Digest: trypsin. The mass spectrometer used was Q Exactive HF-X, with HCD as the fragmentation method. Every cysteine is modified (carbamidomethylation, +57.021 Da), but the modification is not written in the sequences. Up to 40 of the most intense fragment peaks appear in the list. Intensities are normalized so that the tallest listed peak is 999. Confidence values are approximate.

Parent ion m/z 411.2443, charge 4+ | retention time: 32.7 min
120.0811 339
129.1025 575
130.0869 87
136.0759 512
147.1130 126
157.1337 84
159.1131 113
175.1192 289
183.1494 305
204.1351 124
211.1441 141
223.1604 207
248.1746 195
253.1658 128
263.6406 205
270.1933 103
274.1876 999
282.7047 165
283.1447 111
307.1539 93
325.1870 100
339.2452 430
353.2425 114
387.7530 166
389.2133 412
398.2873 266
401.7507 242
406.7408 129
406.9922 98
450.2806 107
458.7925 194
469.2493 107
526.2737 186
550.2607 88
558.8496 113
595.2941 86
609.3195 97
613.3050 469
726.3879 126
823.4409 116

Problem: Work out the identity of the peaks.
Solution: 274.1876: y2, 613.3050: y5, 389.2133: y3, 183.1494: int. PL-28, 175.1192: y1, 398.2873: b3, 401.7507: b7-17^2, 263.6406: y4^2, 248.1746: b4^2, 458.7925: b8^2, 526.2737: y4, 211.1441: int. PL, 406.7408: prec-18^4, 253.1658: b2-17, 726.3879: y6, 823.4409: y7, 353.2425: b6^2, 558.8496: b10^2, 450.2806: b8-17^2, 469.2493: y8^2, 270.1933: b2, 325.1870: int. PLN, 406.9922: prec-17^4, 307.1539: y5^2, 550.2607: int. PLSHD, 595.2941: y5-18

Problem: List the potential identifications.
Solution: LRKPPLNPLSHDVR
Assignment confidence: firm, 99%

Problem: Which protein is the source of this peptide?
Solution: Enoyl-Coenzyme A hydratase/3-hydroxyacyl Coenzyme A dehydrogenase (Esi_0063_0042, D7G579), residues 16 to 29.

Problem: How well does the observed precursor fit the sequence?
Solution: From the calculated m/z, 411.2441, an error of +0.4 ppm follows.

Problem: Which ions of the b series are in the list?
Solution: b2, b3, b4, b6, b8 and b10.